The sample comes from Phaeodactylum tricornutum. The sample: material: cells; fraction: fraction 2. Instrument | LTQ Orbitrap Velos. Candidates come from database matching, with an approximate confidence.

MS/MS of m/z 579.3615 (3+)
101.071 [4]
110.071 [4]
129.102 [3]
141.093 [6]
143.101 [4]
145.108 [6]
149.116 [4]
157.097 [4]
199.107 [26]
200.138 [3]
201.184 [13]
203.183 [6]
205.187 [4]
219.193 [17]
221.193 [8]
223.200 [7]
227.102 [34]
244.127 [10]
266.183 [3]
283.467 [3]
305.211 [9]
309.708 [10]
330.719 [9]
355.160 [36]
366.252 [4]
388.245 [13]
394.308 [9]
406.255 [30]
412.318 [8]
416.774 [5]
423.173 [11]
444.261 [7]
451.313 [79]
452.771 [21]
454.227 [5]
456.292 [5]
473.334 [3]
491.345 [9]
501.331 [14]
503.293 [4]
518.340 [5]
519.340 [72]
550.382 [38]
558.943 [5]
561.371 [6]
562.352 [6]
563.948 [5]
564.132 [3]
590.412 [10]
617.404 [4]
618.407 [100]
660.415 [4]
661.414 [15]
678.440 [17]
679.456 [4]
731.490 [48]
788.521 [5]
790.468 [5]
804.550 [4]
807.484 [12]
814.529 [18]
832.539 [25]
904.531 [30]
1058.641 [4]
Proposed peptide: [iTRAQ8plex]-TIVLTPEQVK[iTRAQ8plex], probability 99%
Modifications: an iTRAQ 8-plex tag on the N-terminus and an iTRAQ 8-plex tag on K10
Formula: C65[13C]14H138N18[15N]2O22
Calculated mass: 1735.0705 Da
Precursor error: -4.5 ppm
Order not fixed by the main ion series: none
Ions assigned:
m/z 101.071: immonium Q
m/z 199.107: internal TP
m/z 227.102: internal PE
m/z 305.211: cleaved tag
m/z 355.160: internal PEQ
m/z 406.255: b1
m/z 444.261: y5-NH3²⁺
m/z 451.313: y1
m/z 452.771: y5²⁺
m/z 454.227: internal PEQV
m/z 491.345: a2
m/z 501.331: b2-H2O
m/z 503.293: y6²⁺
m/z 519.340: b2
m/z 550.382: y2
m/z 590.412: a3
m/z 618.407: b3
m/z 661.414: y3-NH3
m/z 678.440: y3
m/z 731.490: b4
m/z 804.550: a5
m/z 807.484: y4
m/z 814.529: b5-H2O
m/z 832.539: b5
m/z 904.531: y5
m/z 1058.641: b7